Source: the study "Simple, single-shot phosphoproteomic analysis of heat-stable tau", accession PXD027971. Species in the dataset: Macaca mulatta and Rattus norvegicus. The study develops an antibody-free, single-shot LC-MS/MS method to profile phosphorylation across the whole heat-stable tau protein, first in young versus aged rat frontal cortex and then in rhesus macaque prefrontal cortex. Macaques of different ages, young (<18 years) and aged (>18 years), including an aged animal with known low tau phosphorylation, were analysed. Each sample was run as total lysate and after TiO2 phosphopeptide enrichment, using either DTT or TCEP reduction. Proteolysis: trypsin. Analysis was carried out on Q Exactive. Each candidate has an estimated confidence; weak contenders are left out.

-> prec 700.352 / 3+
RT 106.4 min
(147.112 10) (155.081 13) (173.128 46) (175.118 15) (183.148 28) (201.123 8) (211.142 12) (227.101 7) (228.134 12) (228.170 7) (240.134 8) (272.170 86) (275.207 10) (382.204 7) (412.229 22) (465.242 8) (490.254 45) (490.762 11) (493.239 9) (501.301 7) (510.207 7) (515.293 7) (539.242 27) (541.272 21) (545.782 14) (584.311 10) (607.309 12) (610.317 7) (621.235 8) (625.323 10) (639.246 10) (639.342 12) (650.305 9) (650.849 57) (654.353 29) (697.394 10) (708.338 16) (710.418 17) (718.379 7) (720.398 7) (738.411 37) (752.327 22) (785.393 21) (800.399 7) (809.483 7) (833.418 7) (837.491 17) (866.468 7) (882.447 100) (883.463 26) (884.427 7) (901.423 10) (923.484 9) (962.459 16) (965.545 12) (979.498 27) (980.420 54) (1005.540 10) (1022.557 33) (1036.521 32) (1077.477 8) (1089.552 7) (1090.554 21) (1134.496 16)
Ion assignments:
y1	175.118
y2	272.170
y4	510.207
y5	639.246
y6	752.327
y8	980.420
y9	1077.477
y9^2	539.242
y10	1134.496
b2	228.170
b7	625.323
b8	738.411
b10	965.545
b11	1022.557
y4-98	412.229
y5-98	541.272
y5-18	621.235
y6-98	654.353
y7-98	785.393
y8-98	882.447
y9-98	979.498
y9-98^2	490.254
y10-98	1036.521
b2-17	211.142
b8-18	720.398
b11-17	1005.540
a8	710.418
int GP	155.081
int VQ	228.134
int VQGP	382.204
Interpretation: VKEGPGGIVQGPPMLEAS[Phospho]PR
Confidence: almost certain, 99%
Close rivals: nothing close
Modifications: phosphorylation on S18
Elemental formula: C88H148N25O30PS
Bonds covered: 11 of 19
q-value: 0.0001
Order not shown by the fragments: V1-K2, E3-G7, V9-Q10, P13-M14, A17-S18